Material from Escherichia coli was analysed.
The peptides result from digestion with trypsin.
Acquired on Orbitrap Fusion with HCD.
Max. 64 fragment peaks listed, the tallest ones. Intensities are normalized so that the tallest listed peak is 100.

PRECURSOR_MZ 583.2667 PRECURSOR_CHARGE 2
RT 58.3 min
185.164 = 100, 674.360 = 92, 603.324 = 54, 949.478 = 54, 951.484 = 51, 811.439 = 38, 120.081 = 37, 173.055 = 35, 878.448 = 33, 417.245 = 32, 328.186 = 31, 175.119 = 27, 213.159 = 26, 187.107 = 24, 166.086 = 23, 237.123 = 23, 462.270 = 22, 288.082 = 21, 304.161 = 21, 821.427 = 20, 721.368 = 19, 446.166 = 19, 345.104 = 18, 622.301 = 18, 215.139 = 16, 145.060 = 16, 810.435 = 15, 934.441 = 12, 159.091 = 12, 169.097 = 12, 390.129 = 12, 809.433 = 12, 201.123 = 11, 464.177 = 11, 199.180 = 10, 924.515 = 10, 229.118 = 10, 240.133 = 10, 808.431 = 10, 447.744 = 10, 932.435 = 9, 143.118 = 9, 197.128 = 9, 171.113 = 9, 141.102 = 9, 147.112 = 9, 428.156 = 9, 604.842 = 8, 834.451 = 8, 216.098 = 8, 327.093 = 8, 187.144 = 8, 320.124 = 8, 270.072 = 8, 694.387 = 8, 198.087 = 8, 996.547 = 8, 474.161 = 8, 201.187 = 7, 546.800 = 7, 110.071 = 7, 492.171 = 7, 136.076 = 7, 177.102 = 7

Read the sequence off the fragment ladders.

Precursor record: m/z 583.2667 | charge 2+ | neutral mass 1164.519 Da.

Stepping through the y ions from the C-terminus, beginning from water plus a proton (19.018):
y1 175.119: +156.101 = R
y2 304.161: +129.042 = E
y3 417.245: +113.084 = L/I
y4 603.324: +186.079 = W
y5 674.360: +71.036 = A
y6 821.427: +147.067 = F
y7 878.448: +57.021 = G
Subtract the last y ion from the whole peptide (MH+): 287.08 = a stretch that the mass alone does not identify

For the b series, read from the N-terminus and start from a proton (1.007):
b2 173.055: +172.048 = a gap that could be D + G
b3 288.082: +115.027 = D
b4 345.104: +57.022 = G
b5 492.171: +147.067 = F

These steps get as far as [172.048 Da]DGFAWLER, leaving the gaps open. I and L are not distinguished.

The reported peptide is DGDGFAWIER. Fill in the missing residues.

DG weighs 172.048, for the gap of 172.048.
Total: 1164.520 Da calculated, 1164.519 Da from the precursor.

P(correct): 0.99
Explained peaks: 120.081 = imm. F | 145.060 = a2 | 159.091 = imm. W | 173.055 = b2 | 175.119 = y1 | 270.072 = b3-H2O | 288.082 = b3 | 304.161 = y2 | 320.124 = int(DGF) | 327.093 = b4-H2O | 345.104 = b4 | 417.245 = y3 | 464.177 = a5 | 474.161 = b5-H2O | 492.171 = b5 | 603.324 = y4 | 674.360 = y5 | 821.427 = y6 | 878.448 = y7